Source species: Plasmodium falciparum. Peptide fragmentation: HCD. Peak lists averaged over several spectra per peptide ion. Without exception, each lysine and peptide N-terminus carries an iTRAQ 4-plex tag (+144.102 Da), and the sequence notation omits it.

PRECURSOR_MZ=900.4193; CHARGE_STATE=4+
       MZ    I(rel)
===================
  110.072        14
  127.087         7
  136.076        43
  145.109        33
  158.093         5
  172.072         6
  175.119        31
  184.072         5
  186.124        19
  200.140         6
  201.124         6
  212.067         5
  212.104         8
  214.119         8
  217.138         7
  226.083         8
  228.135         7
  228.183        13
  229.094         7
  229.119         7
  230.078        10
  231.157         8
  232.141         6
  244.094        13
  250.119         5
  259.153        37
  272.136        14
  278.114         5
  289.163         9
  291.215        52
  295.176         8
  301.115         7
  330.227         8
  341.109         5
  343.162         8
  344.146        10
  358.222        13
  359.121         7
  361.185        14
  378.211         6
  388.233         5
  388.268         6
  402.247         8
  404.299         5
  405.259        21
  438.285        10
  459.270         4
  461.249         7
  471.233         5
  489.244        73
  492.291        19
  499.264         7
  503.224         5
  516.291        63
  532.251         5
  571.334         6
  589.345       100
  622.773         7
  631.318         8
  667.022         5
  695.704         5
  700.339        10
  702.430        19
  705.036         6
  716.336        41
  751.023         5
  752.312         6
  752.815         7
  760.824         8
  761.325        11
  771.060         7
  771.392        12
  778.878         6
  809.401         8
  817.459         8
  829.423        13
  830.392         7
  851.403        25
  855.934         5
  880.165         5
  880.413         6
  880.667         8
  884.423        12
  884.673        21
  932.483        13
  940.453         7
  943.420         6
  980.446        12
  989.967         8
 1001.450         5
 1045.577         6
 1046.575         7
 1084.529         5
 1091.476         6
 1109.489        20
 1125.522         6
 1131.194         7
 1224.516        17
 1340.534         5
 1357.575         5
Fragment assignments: imm. Y 136.076 | cleaved tag 145.109 | y1-NH3 158.093 | y1 175.119 | a1 231.157 | b1 259.153 | y2-NH3 272.136 | y2 289.163 | a2 330.227 | internal END-H2O 341.109 | internal VEN 343.162 | b2 358.222 | internal END 359.121 | y3 402.247 | a3 459.270 | y4-NH3 499.264 | y4 516.291 | y5 631.318 | b15(3+) 667.022 | b16(3+) 705.036 | b5 716.336 | b12(2+) 778.878 | b6 829.423 | y7 851.403 | precursor-CH4SO(4+) 884.423 | precursor-CH4SO(4+) 13C 884.673 | y8 980.446 | y9-H2O 1091.476 | y9 1109.489 | y10 1224.516
Proposed peptide: NVENDLLNNDRDGLKNM(ox)DDEEGYDNINR
Est. probability: 0.99
Could also be: none
PTMs: oxidation on M17
Chemical formula: C140[13C]6H232N44[15N]2O58S
Backbone bonds with an ion: 16 of 27
Order taken from the database: E3-D5, L7-D12, G13-K15, M17-D18, G22-Y23